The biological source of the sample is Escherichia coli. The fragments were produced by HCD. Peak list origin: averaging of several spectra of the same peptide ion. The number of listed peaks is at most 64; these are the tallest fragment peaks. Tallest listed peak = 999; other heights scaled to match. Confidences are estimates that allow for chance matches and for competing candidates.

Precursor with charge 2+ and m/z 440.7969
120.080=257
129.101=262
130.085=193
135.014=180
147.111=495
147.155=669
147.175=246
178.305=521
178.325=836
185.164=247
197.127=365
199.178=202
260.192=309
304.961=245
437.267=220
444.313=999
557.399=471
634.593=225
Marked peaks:
129.101: y1-H2O
130.085: y1-NH3
147.111: y1
197.127: a2
260.192: y2
437.267: b4
444.313: y4
557.399: y5
Ranked matches:
#1 E[-18.0106]LVIALIK (0.99)
Mods: cyclisation to pyroglutamate on E1
Elemental formula: C43H77N9O10
Theoretical neutral mass: 879.5793 Da
Matched intensity: 48%
From protein: ATP-dependent RNA helicase HrpA (hrpA, P43329)
Location: 901-908
Protein's organism: Escherichia coli
Order not fixed by the main ion series: E1-V3, A5-L6